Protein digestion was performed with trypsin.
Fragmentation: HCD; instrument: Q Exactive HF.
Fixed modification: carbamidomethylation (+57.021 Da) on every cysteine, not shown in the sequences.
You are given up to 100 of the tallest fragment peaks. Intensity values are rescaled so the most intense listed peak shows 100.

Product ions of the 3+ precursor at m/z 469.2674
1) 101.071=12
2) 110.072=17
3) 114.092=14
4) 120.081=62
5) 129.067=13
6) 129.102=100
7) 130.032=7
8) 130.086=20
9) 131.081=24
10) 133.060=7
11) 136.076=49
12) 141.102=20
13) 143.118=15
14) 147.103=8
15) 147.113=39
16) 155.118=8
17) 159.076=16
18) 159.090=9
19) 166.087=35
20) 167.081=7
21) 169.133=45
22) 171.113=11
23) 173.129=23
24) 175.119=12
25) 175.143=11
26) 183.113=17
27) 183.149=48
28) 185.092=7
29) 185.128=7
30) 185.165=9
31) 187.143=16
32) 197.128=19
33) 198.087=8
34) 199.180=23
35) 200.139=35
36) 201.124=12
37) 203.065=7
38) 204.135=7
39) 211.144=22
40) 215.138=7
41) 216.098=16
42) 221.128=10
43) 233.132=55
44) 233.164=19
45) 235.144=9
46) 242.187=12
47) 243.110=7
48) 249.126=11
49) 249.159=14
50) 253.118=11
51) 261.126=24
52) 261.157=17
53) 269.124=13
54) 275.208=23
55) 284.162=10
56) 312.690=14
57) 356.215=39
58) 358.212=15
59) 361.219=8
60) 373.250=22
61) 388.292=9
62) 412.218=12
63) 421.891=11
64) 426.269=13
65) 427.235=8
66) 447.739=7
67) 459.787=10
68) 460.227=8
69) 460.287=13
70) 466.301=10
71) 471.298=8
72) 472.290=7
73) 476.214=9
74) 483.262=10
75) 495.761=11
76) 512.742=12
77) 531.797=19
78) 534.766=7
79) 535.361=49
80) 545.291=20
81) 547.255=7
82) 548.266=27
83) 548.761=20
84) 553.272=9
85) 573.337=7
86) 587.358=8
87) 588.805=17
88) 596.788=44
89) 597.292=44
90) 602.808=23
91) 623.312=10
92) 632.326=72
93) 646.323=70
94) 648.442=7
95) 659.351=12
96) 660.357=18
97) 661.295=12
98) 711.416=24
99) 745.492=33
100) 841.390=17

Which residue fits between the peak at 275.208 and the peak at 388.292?
With a residue mass of 113.084, leucine or isoleucine (L/I) matches the gap of 113.084.

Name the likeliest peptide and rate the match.
1. M[+15.9949]LSAGANPIFLKK - 99%

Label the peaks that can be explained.
147.11 [y1]; 275.21 [y2]; 388.29 [y3]; 535.36 [y4]; 648.44 [y5]; 745.49 [y6]; 373.25 [y6++]; 573.34 [y11++]; 261.13 [b2]; 476.21 [b5]; 547.26 [b6]; 661.30 [b7]; 129.10 [y1-H2O]; 130.09 [y1-NH3]; 197.13 [b2-CH4SO]; 284.16 [b3-CH4SO]; 412.22 [b5-CH4SO]; 233.13 [a2]; 120.08 [Imm-F]

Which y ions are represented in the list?
y1, y2, y3, y4, y5, y6 and y11.

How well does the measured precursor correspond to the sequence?
The theoretical value, m/z 469.2672, yields a relative error of +0.3 ppm.

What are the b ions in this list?
b2, b5, b6 and b7.

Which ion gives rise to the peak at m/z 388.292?
Peak m/z 388.292 -> y3: the last 3 residues (LKK), charge 1+.